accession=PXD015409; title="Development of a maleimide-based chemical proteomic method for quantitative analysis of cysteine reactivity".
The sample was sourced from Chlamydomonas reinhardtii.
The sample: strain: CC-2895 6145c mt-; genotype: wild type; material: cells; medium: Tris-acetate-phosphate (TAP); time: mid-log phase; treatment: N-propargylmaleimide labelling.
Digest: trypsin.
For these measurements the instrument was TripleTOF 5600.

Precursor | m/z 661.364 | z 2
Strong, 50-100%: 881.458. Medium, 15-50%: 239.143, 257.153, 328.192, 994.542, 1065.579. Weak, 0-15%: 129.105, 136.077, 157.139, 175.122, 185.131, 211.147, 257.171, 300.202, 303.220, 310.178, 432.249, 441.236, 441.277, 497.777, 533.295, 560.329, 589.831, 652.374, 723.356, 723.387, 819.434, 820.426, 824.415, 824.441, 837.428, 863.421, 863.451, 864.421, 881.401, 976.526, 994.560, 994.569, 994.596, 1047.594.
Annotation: imm(Y) (136.077), y1 (175.122), int(IA) (185.131), b2-H2O (239.143), b2 (257.153), y2 (303.220), b3-H2O (310.178), b3 (328.192), y7++ (441.236), b4 (441.277), y8++ (497.777), y9++ (533.295), y4 (560.329), y10++ (589.831), prec-H2O++ (652.374), y5 (723.387), y6 (824.441), y7-H2O (863.451), y7-NH3 (864.421), y7 (881.458), y8-H2O (976.526), y8 (994.542), y9 (1065.579)
Candidate: (+42.01)-TIAIGTYQEKR
ID confidence: 99%
Next best: none
Theoretical neutral mass: 1320.7038 Da | Matched intensity: 87% | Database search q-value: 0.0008 | From protein: Photosystem II D2 protein (psbD, P06007) | Position in protein: 2-12 | Measured neutral mass: 1320.713 Da